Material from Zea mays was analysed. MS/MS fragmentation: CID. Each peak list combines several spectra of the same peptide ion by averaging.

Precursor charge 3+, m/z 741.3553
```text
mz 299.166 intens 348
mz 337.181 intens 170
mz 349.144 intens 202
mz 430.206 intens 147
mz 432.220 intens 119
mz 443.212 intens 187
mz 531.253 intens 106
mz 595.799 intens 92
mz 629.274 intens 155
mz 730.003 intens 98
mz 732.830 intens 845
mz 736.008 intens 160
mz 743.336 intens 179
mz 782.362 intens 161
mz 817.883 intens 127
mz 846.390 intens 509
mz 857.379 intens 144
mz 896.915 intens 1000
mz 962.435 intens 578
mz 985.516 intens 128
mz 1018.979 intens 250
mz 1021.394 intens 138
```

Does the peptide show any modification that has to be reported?
No, nothing to report.

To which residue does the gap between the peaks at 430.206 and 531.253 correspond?
They sit 101.047 apart, and that matches threonine (T) (residue mass 101.048).

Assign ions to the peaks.
443.212: y3 +HMR, 629.274: y5 +AD, 857.379: y7 +DL, 732.830: y12++, 782.362: y13++ +V, 817.883: y14++ +A, 846.390: y15++ +G, 896.915: y16++ +T, 962.435: y17++ +M, 1018.979: y18++ +L, 299.166: b3 +ANL, 430.206: b4 +M, 531.253: b5 +T

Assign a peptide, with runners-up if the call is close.
ANLMTGAVPHEMLDLADHMR - high, 99%